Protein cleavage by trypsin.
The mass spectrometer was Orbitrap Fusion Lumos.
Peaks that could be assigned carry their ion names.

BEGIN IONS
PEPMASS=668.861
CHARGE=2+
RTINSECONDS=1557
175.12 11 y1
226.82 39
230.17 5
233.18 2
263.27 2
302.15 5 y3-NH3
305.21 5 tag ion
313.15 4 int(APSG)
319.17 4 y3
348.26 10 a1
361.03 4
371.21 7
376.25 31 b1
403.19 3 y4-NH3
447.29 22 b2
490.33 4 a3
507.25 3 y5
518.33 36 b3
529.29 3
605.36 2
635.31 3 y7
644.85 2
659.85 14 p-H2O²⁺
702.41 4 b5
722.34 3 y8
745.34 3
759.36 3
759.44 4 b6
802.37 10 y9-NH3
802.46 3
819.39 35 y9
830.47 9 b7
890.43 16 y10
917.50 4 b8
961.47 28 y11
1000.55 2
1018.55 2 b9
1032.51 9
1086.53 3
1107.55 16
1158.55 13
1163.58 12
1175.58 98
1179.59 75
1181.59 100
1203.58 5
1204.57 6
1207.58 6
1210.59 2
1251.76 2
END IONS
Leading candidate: (tmtpro)-AAAPSGASTGSR (0.99)
Calculated mass: 1335.7067 Da | Bond coverage: 10 of 11 | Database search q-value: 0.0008 | Measured neutral mass: 1335.707 Da | Peptide ends: one end was not made by the enzyme